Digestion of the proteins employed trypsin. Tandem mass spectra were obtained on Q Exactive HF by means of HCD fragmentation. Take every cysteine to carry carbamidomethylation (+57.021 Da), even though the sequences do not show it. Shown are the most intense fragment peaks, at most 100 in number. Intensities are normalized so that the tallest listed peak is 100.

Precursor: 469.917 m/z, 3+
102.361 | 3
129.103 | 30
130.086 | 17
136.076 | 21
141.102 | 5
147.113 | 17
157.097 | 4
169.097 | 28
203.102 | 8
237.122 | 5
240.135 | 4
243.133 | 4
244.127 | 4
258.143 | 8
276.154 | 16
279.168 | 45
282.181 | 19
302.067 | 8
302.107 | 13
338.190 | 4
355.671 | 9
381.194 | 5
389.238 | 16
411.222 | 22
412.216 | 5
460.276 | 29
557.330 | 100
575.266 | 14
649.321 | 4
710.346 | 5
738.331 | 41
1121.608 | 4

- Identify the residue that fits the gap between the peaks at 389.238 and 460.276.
  That is a gap of 71.038, so it matches alanine (A) (residue mass 71.037).

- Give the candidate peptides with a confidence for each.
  {"TTDKEYLPAIEK": "high, 99%"}

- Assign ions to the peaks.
  y1-H2O = 129.103, y1-NH3 = 130.086, Y immonium = 136.076, int. PA-CO = 141.102, y1 = 147.113, int. PA = 169.097, b2 = 203.102, int. IE = 243.133, int. DK = 244.127, y2-H2O = 258.143, y2 = 276.154, y5(2+) = 279.168, int. LPA = 282.181, y3 = 389.238, int. PAIE = 411.222, y4 = 460.276, y5 = 557.330, b5 = 575.266, b6 = 738.331

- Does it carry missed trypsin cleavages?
  1; cleavage was missed after K4.

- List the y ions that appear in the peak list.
  y1, y2, y3, y4 and y5.

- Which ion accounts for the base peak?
  m/z 557.330 is identified as y5, representing the last 5 residues (PAIEK), charge 1+.